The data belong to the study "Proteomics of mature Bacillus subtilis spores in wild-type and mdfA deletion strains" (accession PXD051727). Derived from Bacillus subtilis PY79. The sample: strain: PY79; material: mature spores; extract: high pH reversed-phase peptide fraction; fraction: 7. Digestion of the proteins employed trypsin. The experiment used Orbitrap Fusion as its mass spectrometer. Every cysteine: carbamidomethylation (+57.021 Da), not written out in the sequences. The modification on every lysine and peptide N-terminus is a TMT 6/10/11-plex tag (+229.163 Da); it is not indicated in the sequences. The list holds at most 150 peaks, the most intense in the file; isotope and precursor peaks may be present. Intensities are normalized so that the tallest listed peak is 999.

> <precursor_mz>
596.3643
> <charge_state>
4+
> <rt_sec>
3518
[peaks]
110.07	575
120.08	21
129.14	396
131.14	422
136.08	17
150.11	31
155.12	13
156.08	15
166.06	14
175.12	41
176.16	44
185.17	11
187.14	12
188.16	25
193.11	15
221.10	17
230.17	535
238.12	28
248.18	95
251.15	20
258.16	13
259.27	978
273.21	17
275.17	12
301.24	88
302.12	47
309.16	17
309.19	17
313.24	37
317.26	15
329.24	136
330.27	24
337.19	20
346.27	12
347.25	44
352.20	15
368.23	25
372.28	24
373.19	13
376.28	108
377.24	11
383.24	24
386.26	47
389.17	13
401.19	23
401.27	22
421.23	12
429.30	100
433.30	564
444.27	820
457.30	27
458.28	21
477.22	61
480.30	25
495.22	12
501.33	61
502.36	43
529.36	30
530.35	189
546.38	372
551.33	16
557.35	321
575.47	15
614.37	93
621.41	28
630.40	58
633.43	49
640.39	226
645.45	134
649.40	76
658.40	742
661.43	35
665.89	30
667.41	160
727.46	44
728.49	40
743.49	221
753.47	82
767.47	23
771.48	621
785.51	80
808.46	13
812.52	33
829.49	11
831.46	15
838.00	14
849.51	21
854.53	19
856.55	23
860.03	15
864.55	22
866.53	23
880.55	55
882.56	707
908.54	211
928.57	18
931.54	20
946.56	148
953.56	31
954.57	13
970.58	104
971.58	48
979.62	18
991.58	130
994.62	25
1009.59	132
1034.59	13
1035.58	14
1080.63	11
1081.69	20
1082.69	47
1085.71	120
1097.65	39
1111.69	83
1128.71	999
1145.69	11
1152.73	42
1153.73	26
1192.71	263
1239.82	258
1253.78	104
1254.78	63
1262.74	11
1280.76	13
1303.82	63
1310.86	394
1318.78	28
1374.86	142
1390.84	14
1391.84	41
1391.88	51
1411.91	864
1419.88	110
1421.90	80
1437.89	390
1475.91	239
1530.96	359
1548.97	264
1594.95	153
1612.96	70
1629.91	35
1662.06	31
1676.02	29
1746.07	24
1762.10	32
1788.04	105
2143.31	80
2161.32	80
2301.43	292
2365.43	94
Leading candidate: VNITIHTAKPGM(ox)VIGK, 0.90
Mods: oxidation on M12
Chemical formula: C99[13C]12H191N24[15N]3O27S
Monoisotopic mass: 2381.4437 Da
Matched intensity: 44%
Bond coverage: 11 of 15
Source protein: Small ribosomal subunit protein uS3 (rpsC, P21465)
Location: 63-78
Neutral mass: 2381.428 Da
Peak assignments: 110.07 is imm H, 129.14 is reporter, 131.14 is reporter, 230.17 is whole tag, 301.24 is a1, 302.12 is int(PGM(ox)), 329.24 is b1, 352.20 is int(TIH), 376.28 is y1, 401.19 is int(PGM(ox)V), 433.30 is y2, 529.36 is y3-NH3, 530.35 is int(TAK), 546.38 is y3, 640.39 is b4-NH3, 645.45 is y4, 667.41 is int(HTAK), 728.49 is y5-CH4SO, 753.47 is b5-NH3, 785.51 is y6-CH4SO, 849.51 is y6, 882.56 is y7-CH4SO, 946.56 is y7, 991.58 is b7-NH3, 1239.82 is y8-CH4SO, 1303.82 is y8, 1310.86 is y9-CH4SO, 1374.86 is y9, 1411.91 is y10-CH4SO, 1419.88 is b9-NH3, 1475.91 is y10, 1548.97 is y11-CH4SO, 1594.95 is y11-H2O, 1612.96 is y11, 1662.06 is y12-CH4SO